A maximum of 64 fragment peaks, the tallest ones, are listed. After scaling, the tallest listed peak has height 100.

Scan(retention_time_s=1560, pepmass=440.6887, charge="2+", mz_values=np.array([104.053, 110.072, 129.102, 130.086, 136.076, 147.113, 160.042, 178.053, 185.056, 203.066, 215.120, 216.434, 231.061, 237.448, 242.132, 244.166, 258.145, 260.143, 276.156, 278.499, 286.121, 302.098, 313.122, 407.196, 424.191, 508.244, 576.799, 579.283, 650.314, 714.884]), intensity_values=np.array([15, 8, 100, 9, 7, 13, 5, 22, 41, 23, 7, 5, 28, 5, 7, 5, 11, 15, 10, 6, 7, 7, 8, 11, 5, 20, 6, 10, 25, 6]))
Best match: DDAATMEK (secure)
Mods: none | Precursor error: -1.8 ppm | Share of listed intensity explained: 63% | Bonds covered: 6 of 7 | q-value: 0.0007 | Measured neutral mass: 879.363 Da | Residues whose order the peaks leave open: none
Peaks accounted for: 147.11 = y1; 276.16 = y2; 407.20 = y3; 508.24 = y4; 579.28 = y5; 650.31 = y6; 231.06 = b2; 302.10 = b3; 129.10 = y1-H2O; 130.09 = y1-NH3; 258.15 = y2-H2O; 203.07 = a2; 104.05 = immonium M

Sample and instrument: The protein sample was treated with trypsin for digestion. Instrument = Q Exactive; fragmentation = HCD.